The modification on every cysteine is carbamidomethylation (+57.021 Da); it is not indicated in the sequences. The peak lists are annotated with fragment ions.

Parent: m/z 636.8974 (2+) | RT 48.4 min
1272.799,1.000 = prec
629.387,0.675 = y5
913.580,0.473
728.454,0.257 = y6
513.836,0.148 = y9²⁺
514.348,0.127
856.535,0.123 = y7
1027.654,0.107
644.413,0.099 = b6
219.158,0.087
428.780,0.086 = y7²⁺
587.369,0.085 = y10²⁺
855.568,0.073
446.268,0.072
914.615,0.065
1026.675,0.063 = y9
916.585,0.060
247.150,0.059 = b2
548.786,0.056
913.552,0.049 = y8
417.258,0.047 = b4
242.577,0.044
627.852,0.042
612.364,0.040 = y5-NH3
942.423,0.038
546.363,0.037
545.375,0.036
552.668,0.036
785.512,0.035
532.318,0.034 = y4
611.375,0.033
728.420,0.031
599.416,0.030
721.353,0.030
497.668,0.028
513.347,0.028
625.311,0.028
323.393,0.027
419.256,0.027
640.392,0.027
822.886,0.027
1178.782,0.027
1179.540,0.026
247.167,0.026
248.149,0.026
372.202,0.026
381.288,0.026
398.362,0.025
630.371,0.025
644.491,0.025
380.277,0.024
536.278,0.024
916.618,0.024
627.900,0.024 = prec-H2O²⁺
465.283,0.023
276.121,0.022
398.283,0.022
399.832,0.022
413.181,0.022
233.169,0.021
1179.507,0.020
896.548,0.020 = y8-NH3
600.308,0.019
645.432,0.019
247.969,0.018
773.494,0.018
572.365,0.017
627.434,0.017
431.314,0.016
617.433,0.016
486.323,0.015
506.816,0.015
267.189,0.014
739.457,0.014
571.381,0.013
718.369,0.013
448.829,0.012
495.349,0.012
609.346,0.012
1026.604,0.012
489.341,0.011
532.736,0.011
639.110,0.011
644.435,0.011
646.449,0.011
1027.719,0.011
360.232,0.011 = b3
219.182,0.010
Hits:
1) VFIGKVPIMLR, high
Modifications: none
Monoisotopic mass: 1271.7788 Da
Mass error: +1.1 ppm
Cleavages seen: 7 of 10
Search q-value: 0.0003

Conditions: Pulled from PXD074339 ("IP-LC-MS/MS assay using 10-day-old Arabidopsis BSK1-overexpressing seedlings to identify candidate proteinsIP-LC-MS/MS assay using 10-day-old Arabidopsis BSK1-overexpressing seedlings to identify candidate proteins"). Sample species: Arabidopsis thaliana. Recorded for this sample: material: seedlings; time: 10 days; extract: anti-GFP immunoprecipitation. The protease here was trypsin. Which instrument and fragmentation? timsTOF Pro and CID.